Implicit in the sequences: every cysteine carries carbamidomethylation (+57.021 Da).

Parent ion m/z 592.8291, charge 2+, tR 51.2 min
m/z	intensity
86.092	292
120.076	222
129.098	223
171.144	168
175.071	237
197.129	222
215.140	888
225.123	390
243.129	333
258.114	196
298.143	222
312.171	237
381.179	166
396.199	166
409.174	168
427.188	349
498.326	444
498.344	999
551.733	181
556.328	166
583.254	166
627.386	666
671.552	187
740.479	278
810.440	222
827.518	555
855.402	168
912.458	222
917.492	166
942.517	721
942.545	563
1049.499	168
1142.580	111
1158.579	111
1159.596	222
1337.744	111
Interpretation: EIDSLEPLIR
Probability: 90%
Modified residues: none; Molecular formula: C52H89N13O18; Monoisotopic mass: 1183.6449 Da; Precursor error: -1.0 ppm; Matched intensity: 47%; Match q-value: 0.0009; Measured neutral mass: 1183.644 Da
What each peak is: 215.140 [a2]; 225.123 [b2-H2O]; 243.129 [b2]; 427.188 [b4-H2O]; 498.344 [y4]; 627.386 [y5]; 740.479 [y6]; 827.518 [y7]; 942.517 [y8]

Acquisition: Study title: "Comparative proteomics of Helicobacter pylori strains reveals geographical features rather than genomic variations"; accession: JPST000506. Conditions of this sample: organism: Helicobacter pylori. Cleaved with trypsin.